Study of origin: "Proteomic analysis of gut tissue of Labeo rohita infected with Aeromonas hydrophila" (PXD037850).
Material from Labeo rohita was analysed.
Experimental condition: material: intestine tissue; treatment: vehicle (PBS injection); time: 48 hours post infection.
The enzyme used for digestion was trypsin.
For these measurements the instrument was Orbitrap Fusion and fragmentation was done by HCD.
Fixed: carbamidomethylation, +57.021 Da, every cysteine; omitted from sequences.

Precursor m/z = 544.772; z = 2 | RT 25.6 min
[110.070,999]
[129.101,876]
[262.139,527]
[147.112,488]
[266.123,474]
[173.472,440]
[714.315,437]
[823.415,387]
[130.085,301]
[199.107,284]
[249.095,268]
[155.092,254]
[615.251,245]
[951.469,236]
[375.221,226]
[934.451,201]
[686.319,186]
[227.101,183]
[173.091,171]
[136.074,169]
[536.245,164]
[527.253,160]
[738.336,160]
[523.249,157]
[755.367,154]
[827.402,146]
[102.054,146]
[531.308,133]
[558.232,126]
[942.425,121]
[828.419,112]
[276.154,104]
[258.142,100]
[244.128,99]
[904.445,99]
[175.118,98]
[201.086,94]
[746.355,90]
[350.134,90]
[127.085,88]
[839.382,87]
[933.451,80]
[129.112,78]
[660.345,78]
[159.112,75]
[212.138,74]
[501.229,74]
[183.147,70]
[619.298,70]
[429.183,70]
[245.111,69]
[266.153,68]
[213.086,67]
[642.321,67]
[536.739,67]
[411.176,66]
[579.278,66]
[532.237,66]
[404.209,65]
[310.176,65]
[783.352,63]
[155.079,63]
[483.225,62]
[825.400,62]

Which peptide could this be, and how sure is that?
HQYEGVIDK, very strong, 99%

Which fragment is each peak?
imm. H	110.070
y1-H2O	129.101
y2	262.139
y1	147.112
b2	266.123
b6	714.315
y7	823.415
y1-NH3	130.085
b2-NH3	249.095
b5	615.251
y8	951.469
y3	375.221
y8-NH3	934.451
a6	686.319
imm. Y	136.074
precursor-NH3(2+)	536.245
b7	827.402
imm. E	102.054
y5	531.308
b4	558.232
b8	942.425
y2-H2O	244.128
int. YEG	350.134
y8-H2O	933.451
y6	660.345
b3	429.183
y2-NH3	245.111
b3-H2O	411.176

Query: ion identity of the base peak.
m/z 110.070 is labelled imm. H, which refers to the immonium ion of histidine.

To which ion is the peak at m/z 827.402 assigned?
The peak at m/z 827.402 comes from b7, that is, the first 7 residues (HQYEGVI), charge 1+.

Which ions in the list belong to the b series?
b2, b3, b4, b5, b6, b7 and b8.

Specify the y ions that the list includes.
y1, y2, y3, y5, y6, y7 and y8.